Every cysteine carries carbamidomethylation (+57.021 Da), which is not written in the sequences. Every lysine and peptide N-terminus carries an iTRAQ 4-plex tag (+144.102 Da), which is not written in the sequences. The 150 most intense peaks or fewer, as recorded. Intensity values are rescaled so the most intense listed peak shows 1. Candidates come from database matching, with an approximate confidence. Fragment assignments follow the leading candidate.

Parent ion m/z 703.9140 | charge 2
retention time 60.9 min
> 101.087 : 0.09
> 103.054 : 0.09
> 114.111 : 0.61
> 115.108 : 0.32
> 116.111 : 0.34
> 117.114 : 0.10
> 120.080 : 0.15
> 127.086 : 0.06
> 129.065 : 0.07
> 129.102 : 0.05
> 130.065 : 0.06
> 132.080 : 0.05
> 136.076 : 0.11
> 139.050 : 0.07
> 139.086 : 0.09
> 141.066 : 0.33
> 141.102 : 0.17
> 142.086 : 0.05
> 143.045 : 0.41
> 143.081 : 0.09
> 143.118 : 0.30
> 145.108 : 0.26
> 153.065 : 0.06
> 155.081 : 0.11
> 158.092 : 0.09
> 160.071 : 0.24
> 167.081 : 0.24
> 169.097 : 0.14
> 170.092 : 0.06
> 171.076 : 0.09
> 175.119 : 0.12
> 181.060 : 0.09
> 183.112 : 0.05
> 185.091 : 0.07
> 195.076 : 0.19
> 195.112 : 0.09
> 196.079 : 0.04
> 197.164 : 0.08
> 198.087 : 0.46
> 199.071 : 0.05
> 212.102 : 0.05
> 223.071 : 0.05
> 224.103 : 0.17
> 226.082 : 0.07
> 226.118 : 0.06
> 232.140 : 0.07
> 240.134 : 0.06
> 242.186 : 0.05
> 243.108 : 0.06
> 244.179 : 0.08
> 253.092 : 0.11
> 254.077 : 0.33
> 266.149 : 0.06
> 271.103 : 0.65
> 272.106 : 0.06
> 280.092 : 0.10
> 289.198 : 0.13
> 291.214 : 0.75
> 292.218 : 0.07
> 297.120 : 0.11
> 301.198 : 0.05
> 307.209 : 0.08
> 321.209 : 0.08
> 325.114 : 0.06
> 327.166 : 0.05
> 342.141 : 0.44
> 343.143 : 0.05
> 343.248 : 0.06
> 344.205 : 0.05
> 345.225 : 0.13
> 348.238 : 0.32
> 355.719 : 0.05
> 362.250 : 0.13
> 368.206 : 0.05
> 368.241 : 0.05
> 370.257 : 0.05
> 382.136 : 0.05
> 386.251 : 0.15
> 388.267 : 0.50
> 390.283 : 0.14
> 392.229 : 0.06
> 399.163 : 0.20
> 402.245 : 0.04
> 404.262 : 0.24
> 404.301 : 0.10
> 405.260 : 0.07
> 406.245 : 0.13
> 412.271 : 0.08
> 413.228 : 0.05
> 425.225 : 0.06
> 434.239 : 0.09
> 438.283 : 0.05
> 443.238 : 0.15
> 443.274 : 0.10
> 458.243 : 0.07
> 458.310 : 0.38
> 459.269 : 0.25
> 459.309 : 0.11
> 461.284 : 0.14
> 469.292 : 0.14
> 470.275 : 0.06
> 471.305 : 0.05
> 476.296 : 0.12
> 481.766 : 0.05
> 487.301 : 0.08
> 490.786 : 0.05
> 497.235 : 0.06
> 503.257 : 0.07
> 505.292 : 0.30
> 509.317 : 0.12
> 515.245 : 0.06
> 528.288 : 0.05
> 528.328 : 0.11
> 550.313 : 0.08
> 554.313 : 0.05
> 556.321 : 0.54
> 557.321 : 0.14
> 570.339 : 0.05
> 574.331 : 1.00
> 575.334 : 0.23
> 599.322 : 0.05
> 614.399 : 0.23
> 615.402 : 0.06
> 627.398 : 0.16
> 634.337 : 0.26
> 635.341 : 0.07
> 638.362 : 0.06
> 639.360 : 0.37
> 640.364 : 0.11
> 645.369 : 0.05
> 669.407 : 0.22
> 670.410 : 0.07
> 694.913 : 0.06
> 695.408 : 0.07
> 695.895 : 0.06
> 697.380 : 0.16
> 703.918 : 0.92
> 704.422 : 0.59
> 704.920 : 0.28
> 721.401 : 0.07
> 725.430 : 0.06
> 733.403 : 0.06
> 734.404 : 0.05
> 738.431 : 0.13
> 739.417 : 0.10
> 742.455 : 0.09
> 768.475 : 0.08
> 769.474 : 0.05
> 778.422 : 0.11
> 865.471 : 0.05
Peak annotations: 114.111 (tag reporter), 115.108 (tag reporter), 116.111 (tag reporter), 117.114 (tag reporter), 136.076 (immonium Y), 145.108 (intact tag), 291.214 (y1), 292.218 (y1+i), 348.238 (y2), 368.206 (b3-H2O), 425.225 (b4-H2O), 443.238 (b4), 459.269 (y3-NH3), 476.296 (y3), 528.328 (a5), 556.321 (b5), 557.321 (b5+i), 639.360 (y4), 640.364 (y4+i), 669.407 (b6), 670.410 (b6+i), 694.913 (precursor-H2O^2), 695.408 (precursor-NH3^2), 703.918 (precursor^2), 704.422 (precursor^2+i), 704.920 (precursor^2+2i), 721.401 (y5-NH3), 738.431 (y5), 768.475 (b7), 769.474 (b7+i)
Proposed sequence: GPSGLLVYQGK (0.99)
PTMs: only the fixed ones
Formula: C59[13C]6H107N15[15N]2O17
Explained intensity: 33%
Cleavages seen: 7 of 10
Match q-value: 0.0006
Taxon: Homo sapiens
Residues the ladder does not order: G1-G4

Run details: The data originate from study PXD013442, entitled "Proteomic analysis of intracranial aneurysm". Taxon: Homo sapiens. Sample details: material: brain vessel tissue; groups in itraq mix: control and three intracranial aneurysm subgroups (pooled). Peptides were generated by digestion with trypsin. The spectra come from LTQ Orbitrap, and fragmentation was by HCD.